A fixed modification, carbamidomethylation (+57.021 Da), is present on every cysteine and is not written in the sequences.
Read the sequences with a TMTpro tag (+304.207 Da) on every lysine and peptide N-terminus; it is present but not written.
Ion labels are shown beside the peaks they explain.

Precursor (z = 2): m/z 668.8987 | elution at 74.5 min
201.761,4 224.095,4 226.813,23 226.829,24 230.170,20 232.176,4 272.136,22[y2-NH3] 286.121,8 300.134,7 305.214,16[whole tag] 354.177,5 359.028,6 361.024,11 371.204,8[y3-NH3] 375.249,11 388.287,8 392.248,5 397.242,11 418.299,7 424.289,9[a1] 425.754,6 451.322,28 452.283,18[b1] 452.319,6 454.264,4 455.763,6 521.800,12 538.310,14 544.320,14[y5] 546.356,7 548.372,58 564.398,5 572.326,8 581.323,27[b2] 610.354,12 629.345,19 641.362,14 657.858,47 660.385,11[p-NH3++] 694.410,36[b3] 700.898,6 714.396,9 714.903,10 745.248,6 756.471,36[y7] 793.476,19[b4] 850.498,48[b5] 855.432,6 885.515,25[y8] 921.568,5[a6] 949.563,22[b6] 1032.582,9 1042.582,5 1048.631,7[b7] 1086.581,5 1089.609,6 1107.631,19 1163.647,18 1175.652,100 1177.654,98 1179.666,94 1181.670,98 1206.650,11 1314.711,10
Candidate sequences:
1. FELVGVVNR (confidence 0.99)
PTMs: only the fixed ones
Calculated mass: 1335.7835 Da
Share of listed intensity explained: 26%
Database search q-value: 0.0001
Species: Bdellovibrio bacteriovorus
Precursor neutral mass: 1335.783 Da

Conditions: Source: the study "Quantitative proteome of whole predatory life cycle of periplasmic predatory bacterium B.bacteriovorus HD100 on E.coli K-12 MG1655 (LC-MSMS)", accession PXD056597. Sample source (organism): Bdellovibrio bacteriovorus HD100. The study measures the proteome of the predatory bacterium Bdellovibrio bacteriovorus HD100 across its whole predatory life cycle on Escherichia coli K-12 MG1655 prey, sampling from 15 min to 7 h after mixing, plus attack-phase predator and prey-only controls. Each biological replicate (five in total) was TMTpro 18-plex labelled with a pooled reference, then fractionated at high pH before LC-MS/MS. Sample conditions: strain: HD100 and K-12 MG1655; material: cell pellet; genotype: wild type; medium: Ca/HEPES buffer. The digest was prepared with trypsin. Instrument for these spectra: Orbitrap Fusion Lumos.